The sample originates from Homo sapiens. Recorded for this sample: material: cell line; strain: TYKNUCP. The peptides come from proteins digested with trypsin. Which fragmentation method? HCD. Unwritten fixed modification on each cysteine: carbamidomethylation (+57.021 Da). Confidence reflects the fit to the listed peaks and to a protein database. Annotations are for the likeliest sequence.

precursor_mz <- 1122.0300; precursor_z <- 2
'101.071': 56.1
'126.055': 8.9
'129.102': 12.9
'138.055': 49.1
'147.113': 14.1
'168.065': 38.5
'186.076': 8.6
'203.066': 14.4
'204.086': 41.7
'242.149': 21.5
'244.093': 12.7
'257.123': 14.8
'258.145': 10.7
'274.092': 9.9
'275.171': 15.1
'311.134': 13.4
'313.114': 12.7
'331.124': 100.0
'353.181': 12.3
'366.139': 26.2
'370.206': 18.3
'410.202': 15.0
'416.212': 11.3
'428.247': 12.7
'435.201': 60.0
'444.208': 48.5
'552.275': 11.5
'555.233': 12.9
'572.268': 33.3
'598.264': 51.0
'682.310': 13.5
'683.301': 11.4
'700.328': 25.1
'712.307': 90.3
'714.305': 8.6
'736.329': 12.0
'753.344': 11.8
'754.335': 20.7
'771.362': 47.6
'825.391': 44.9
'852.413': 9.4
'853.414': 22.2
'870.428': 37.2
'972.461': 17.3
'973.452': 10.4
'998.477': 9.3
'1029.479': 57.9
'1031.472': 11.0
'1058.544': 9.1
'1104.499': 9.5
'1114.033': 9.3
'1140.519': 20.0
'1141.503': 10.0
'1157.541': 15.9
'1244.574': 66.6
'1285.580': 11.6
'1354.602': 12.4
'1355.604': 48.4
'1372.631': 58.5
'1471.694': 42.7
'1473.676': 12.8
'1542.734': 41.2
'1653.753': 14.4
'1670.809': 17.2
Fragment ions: 147.113 -> y1 +K, 275.171 -> y2 +Q, 435.201 -> y3 +C, 598.264 -> y4 +Y, 712.307 -> y5 +N, 825.391 -> y6 +I, 972.461 -> y7 +F, 1029.479 -> y8 +G, 1157.541 -> y9 +Q, 1244.574 -> y10 +S, 1372.631 -> y11 +Q, 1471.694 -> y12 +V, 1542.734 -> y13 +A, 1670.809 -> y14 +Q, 203.066 -> b2 +SD, 331.124 -> b3 +Q, 444.208 -> b4 +L, 572.268 -> b5 +Q, 700.328 -> b6 +Q, 771.362 -> b7 +A, 870.428 -> b8 +V, 129.102 -> y1-H2O, 258.145 -> y2-NH3, 1140.519 -> y9-NH3, 1355.604 -> y11-NH3, 1653.753 -> y14-NH3, 313.114 -> b3-H2O, 682.310 -> b6-H2O, 683.301 -> b6-NH3, 753.344 -> b7-H2O, 754.335 -> b7-NH3, 852.413 -> b8-H2O, 416.212 -> a4, 242.149 -> int QL, 244.093 -> int DQ, 257.123 -> int QQ, 370.206 -> int QLQ, 101.071 -> Imm-Q, 853.414 -> b8-H2O 13C
Best candidate: SDQLQQAVQSQGFINYCQK via the M+1 peak
Chance of being right: 0.90
Modifications: only the fixed ones | Molecular formula: C95H148N28O33S | Monoisotopic mass: 2241.0484 Da | Protein: Protein transport protein Sec31A (SEC31A, O94979) | Neutral mass: 2242.045 Da (M+1 peak) | Stretches of unproven order: S1-D2